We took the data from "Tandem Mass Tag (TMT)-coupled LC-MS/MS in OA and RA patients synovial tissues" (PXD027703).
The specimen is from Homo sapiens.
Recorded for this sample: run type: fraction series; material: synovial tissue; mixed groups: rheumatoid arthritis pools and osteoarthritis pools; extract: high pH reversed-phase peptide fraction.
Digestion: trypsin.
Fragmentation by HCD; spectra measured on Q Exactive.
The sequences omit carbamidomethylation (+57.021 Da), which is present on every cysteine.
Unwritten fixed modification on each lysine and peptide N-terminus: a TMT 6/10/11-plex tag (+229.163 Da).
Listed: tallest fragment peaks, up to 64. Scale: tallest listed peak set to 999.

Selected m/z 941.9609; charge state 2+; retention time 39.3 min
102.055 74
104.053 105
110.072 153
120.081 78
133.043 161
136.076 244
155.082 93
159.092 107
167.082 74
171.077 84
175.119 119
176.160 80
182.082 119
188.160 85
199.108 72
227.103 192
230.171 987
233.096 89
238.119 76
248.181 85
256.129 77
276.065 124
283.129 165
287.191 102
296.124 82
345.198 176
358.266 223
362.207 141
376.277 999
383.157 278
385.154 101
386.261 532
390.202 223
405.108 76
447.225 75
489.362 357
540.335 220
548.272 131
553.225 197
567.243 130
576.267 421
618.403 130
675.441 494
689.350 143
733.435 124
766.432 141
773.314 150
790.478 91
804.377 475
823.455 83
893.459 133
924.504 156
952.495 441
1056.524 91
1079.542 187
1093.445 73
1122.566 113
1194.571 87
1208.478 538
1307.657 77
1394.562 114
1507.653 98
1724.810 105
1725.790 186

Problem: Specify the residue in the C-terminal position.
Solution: Lysine, symbol K.

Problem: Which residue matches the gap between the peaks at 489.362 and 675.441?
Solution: gap=186.079; residue=tryptophan (W); residue mass=186.079

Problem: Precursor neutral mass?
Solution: 1881.907 Da, from (m/z − 1.00728) × 2.

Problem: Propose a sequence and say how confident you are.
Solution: CGEIDCEDWIK
Confidence in the match: 99%

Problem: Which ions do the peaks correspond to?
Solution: y1 = 376.277, whole tag = 230.171, b8 = 1208.478, y3 = 675.441, b5 = 804.377, b3 = 576.267, y2 = 489.362, y1-H2O = 358.266, b1 = 390.202, y6 = 1079.542, immonium C(cam) = 133.043, b4 = 689.350, a1 = 362.207, a3 = 548.272, b9 = 1394.562, immonium W = 159.092, b10 = 1507.653, y7 = 1194.571, y8 = 1307.657, int. DCE = 405.108, b2 = 447.225, immonium E = 102.055, b7 = 1093.445

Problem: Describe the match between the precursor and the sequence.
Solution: The m/z should be 941.9576 in theory, so the error is +3.5 ppm.